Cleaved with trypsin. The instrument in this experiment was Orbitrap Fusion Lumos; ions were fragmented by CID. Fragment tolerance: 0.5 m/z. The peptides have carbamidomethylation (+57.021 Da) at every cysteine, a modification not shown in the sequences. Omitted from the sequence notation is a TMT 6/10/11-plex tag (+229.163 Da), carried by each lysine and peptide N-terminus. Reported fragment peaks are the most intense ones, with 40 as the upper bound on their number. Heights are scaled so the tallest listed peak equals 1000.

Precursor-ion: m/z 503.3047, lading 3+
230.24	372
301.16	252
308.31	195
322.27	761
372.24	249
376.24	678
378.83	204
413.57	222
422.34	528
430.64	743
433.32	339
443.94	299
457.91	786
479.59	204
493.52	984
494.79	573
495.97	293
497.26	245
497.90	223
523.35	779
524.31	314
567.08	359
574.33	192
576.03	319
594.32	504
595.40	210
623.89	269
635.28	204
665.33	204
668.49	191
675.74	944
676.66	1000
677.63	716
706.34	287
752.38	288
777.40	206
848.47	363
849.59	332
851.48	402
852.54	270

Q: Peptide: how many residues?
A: Peptide length = 9 residues.

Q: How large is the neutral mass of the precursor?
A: Taking the proton mass 1.00728 off the m/z and then multiplying by 3 gives 1506.892 Da.

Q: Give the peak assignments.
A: 376.24 (y1 +K), 523.35 (y2 +F), 594.32 (y3 +A), 665.33 (y4 +A), 752.38 (y5 +S), 433.32 (y6(2+) +I), 497.90 (y7(2+) +E), 322.27 (b3(2+) +RQE), 378.83 (b4(2+) +I), 422.34 (b5(2+) +S), 457.91 (b6(2+) +A), 493.52 (b7(2+) +A), 567.08 (b8(2+) +F), 524.31 (y2 iso1), 595.40 (y3 iso1)

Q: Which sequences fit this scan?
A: RQEISAAFK
Estimated probability: 0.99

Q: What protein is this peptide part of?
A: Annexin A5 (ANXA5, P08758), residues 50 to 58.